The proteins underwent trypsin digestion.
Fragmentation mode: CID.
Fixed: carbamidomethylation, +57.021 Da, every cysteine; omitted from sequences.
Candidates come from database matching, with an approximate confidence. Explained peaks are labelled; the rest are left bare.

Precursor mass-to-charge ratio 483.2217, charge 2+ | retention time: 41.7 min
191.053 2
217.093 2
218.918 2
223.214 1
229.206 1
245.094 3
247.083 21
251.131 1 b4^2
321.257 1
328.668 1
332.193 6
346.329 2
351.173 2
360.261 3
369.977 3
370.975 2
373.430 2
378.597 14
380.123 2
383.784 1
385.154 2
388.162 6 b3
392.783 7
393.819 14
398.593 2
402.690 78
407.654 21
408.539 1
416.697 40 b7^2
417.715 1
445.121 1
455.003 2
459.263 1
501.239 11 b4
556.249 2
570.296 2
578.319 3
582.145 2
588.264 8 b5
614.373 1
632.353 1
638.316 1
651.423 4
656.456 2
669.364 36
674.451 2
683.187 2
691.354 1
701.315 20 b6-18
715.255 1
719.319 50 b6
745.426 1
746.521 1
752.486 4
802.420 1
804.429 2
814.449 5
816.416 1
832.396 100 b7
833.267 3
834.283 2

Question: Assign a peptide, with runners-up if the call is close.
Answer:
1. YSHISMLD: probable, 95%

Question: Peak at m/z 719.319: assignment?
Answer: Peak at m/z 719.319, assigned b6: the first 6 residues (YSHISM), charge 1+.

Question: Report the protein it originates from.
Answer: Noelin (Olfm1, O88998, Mus musculus), residues 446 to 453; it is shared, with other genes numbering 3.

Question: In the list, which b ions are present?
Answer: b3, b4, b5, b6 and b7.

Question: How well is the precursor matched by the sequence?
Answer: The error is -3.7 ppm, given a calculated m/z of 483.2235.